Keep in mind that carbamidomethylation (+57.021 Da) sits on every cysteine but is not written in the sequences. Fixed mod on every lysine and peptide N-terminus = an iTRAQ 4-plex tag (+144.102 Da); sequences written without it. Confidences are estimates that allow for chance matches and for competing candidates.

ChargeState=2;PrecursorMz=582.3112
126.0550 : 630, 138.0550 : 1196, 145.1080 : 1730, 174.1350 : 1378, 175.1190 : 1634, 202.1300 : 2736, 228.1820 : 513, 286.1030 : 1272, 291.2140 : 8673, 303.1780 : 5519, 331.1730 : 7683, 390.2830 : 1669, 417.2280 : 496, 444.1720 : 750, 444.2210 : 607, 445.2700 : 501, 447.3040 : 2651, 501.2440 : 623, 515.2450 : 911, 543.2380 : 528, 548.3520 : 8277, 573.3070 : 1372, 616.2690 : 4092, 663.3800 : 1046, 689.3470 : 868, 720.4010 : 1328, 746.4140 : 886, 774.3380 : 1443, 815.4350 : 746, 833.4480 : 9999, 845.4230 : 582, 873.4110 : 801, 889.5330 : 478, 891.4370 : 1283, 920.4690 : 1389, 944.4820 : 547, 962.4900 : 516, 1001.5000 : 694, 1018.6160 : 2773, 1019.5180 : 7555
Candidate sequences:
#1 GEP(+15.99)GDTGVK (90%)
Modified residues: oxidation on P3 | Formula: C43[13C]6H82N12[15N]2O18 | Precursor error: +0.4 ppm | Explained intensity: 75% | Bonds covered: 8 of 8 | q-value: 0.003
Interpreted peaks:
| m/z | ion |
|---|---|
| 145.1080 | whole tag |
| 174.1350 | a1 |
| 202.1300 | b1 |
| 286.1030 | int(P(+15.99)GD) |
| 291.2140 | y1 |
| 303.1780 | a2 |
| 331.1730 | b2 |
| 390.2830 | y2 |
| 417.2280 | y7++ |
| 444.1720 | int(P(+15.99)GDTG) |
| 444.2210 | b3 |
| 447.3040 | y3 |
| 501.2440 | b4 |
| 543.2380 | int(P(+15.99)GDTGV) |
| 548.3520 | y4 |
| 573.3070 | precursor-H2O++ |
| 616.2690 | b5 |
| 663.3800 | y5 |
| 720.4010 | y6 |
| 774.3380 | b7 |
| 815.4350 | y7-H2O |
| 833.4480 | y7 |
| 873.4110 | b8 |
| 944.4820 | y8-H2O |
| 962.4900 | y8 |

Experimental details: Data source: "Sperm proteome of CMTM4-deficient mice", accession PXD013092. The sample under study is from Mus musculus. The digesting enzyme was trypsin. Instrument of acquisition: Q Exactive.